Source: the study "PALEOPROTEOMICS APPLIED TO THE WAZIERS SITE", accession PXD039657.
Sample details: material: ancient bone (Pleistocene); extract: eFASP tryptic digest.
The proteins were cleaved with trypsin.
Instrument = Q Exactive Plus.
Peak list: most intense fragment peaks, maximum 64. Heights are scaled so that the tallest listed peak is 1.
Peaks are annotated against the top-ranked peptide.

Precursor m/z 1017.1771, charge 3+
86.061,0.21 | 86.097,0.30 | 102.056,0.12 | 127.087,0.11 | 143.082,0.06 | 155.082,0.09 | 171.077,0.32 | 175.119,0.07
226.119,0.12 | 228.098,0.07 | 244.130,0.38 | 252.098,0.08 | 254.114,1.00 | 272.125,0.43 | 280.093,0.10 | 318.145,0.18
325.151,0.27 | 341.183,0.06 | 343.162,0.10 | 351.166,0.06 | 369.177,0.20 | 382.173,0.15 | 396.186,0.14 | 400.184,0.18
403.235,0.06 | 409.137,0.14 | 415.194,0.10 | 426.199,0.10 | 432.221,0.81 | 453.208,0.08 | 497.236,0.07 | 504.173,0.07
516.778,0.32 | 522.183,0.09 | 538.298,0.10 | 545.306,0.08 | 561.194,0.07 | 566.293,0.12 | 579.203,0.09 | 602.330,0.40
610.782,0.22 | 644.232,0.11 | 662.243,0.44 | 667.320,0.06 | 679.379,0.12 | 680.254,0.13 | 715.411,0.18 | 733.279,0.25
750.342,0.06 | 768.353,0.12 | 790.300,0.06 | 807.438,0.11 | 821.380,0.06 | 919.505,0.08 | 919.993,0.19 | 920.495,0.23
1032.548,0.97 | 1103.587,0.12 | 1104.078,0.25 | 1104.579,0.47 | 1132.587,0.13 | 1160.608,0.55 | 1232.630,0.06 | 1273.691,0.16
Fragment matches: y1 (175.119) | y4 (432.221) | y5 (545.306) | y6 (602.330) | y7 (715.411) | y9 (919.505) | y10 (1032.548) | y10^2+ (516.778) | y11 (1103.587) | y12 (1160.608) | y13 (1273.691) | y19^2+ (919.993) | y23^2+ (1104.078) | y24^2+ (1132.587) | b2 (171.077) | y4-NH3 (415.194) | a2 (143.082) | int(GP-CO) (127.087) | int(GP) (155.082) | int(PQ) (226.119) | int(P(ox)GT-H2O) (254.114) | int(P(ox)GT) (272.125) | int(P(ox)GF) (318.145) | int(GPP(ox)G) (325.151) | int(GLP(ox)G) (341.183) | int(P(ox)GTA) (343.162) | int(PP(ox)GT) (369.177) | int(P(ox)GPQ) (396.186) | int(P(ox)GTAG) (400.184) | int(P(ox)GPQG) (453.208) | int(P(ox)GTAGP) (497.236) | int(P(ox)GPQGL) (566.293) | immonium L/I (86.097) | immonium E (102.056) | y19^2+ isotope (920.495) | y23^2+ isotope (1104.579)
Assignment: GP(ox)SGEP(ox)GTAGPP(ox)GTP(ox)GPQGLLGAP(ox)GFLGLP(ox)GSR (35%)
Measured neutral mass: 3048.509 Da